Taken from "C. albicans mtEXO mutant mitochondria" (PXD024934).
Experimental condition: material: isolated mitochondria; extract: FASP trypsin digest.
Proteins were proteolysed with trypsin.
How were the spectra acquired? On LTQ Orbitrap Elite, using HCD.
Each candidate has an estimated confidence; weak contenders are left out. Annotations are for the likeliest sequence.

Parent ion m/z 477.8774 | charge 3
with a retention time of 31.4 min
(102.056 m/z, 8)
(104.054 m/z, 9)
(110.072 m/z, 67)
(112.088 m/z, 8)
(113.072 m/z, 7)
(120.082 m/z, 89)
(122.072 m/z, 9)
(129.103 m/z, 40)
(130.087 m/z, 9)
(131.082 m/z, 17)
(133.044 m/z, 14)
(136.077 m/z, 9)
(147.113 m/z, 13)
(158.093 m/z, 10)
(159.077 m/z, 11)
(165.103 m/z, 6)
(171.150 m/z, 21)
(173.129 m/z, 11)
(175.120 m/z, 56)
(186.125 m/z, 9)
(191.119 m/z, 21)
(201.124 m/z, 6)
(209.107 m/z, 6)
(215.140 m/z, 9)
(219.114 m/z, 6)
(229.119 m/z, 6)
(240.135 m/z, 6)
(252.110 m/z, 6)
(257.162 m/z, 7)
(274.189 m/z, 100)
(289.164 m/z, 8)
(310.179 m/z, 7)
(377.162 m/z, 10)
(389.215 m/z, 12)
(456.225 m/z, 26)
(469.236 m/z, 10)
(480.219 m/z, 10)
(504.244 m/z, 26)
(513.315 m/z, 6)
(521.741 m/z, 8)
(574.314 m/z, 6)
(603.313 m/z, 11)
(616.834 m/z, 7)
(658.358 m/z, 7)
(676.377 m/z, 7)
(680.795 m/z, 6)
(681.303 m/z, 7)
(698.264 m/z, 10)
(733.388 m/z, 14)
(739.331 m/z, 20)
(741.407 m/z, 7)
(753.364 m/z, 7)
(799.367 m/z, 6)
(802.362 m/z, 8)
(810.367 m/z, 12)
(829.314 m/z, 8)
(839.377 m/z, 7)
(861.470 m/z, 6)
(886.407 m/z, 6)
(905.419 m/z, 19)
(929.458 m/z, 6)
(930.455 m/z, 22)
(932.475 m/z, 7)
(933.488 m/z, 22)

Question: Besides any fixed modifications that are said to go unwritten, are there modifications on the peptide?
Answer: Yes, specifically carbamidomethylation on C3.

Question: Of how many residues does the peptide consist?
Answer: Residues: 13.

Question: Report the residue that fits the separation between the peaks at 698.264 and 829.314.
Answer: The difference is 131.050, which corresponds to methionine (M), residue mass 131.040.

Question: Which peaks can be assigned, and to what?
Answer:
immonium M 104.054
immonium H 110.072
immonium R-NH3 112.088
a2 131.082
immonium C(cam) 133.044
y1-NH3 158.093
b2 159.077
y1 175.120
y2-NH3 257.162
y2 274.189
y3 389.215
y4 504.244
y9++ 521.741
y5 603.313
y12++ 680.795
b7 698.264
b8 829.314
y8 905.419

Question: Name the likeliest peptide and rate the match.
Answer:
1) ASC[Carbamidomethyl]AHGNMVDDVR: 0.99

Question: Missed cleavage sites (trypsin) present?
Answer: Zero.

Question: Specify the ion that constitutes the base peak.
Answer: m/z 274.189: y2, the last 2 residues (VR), charge 1+.

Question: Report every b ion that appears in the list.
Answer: b2, b7 and b8.

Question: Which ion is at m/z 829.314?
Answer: The ion at m/z 829.314 is b8, corresponding to the first 8 residues (ASCAHGNM), charge 1+.